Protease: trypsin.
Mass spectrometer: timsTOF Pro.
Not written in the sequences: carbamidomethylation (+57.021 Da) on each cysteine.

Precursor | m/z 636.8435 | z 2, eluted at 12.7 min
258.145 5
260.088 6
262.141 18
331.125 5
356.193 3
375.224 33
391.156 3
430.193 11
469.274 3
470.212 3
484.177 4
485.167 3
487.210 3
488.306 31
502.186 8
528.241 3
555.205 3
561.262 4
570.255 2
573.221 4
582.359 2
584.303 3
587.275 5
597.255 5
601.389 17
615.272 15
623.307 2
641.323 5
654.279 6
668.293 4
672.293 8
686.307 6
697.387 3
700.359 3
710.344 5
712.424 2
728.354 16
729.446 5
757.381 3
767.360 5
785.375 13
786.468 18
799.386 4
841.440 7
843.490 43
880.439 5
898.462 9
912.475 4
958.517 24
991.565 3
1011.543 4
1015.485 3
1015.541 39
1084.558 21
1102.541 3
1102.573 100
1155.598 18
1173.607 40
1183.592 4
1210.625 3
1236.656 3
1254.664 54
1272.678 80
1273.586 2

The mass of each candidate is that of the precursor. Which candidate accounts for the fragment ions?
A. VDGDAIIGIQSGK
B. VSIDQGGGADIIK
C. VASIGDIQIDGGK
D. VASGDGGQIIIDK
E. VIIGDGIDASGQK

VASGDGGQIIIDK, labeled D.

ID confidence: firm, 99%
Fragment assignments: b3 at 258.145, int SGD at 260.088, y2 at 262.141, int ASGD at 331.125, int GGQI at 356.193, y3 at 375.224, b5 at 430.193, b6 at 487.210, y4 at 488.306, y5 at 601.389, b8-18 at 654.279, b8 at 672.293, y6-17 at 712.424, y6 at 729.446, a9 at 757.381, b9-18 at 767.360, b9 at 785.375, y7 at 786.468, y8 at 843.490, b10-18 at 880.439, b10 at 898.462, y9 at 958.517, b11 at 1011.543, y10 at 1015.541, y11-18 at 1084.558, y11 at 1102.573, y12-18 at 1155.598, y12 at 1173.607, parent at 1272.678